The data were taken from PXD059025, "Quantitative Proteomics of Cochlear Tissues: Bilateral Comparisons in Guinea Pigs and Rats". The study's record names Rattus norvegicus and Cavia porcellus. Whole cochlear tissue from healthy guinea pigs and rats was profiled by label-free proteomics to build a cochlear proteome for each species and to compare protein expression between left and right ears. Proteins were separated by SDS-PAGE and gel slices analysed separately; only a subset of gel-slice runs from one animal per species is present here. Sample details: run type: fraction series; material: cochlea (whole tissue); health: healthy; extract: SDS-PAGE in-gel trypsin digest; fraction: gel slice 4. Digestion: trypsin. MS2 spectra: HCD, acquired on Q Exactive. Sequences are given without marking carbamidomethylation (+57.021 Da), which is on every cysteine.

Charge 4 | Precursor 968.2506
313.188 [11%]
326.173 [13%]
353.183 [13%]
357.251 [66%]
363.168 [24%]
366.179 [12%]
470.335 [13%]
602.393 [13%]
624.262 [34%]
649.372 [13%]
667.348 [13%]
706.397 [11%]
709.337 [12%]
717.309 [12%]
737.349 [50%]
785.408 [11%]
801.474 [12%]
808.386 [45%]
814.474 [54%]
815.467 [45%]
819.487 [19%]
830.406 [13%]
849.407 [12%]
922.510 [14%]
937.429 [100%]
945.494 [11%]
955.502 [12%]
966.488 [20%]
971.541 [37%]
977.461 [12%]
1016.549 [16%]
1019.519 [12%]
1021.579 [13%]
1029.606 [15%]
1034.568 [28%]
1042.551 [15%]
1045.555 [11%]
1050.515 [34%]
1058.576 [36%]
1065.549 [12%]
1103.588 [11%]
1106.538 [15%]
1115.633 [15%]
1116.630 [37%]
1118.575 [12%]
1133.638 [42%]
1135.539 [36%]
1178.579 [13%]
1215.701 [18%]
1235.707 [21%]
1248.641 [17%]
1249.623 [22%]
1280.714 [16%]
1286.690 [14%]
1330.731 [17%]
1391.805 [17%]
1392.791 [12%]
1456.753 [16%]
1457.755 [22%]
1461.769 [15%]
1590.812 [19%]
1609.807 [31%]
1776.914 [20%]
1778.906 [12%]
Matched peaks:
y6+ 602.39
y8+ +PD 814.47
y10+ +SK 1029.61
y11+ +S 1116.63
y12+ +V 1215.70
y13+ +D 1330.73
y14+ +M 1461.77
y15+ +E 1590.81
y17+ +SV 1776.91
y18++ +I 945.49
b3+ +VHE 366.18
b5+ +EE 624.26
b6+ +I 737.35
b7+ +A 808.39
b8+ +E 937.43
b9+ +L 1050.52
b10+ +Q 1178.58
b11+ +A 1249.62
b27+++ 1019.52
internal-LQA 313.19
internal-PDL 326.17
internal-QYA 363.17
Best candidate: VHEEEIAELQAQIQYAQISVEMDVSSKPDLSAALK - confident
PTMs: none
Calculated monoisotopic mass: 3868.9404 Da
Mass error: +8.5 ppm
Cleavages seen: 18 of 34
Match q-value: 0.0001
Observed mass: 3868.973 Da
Residues whose order the peaks leave open: V1-E3, Q12-Q17, S19-V20, S26-K27, P28-D29, L30-K35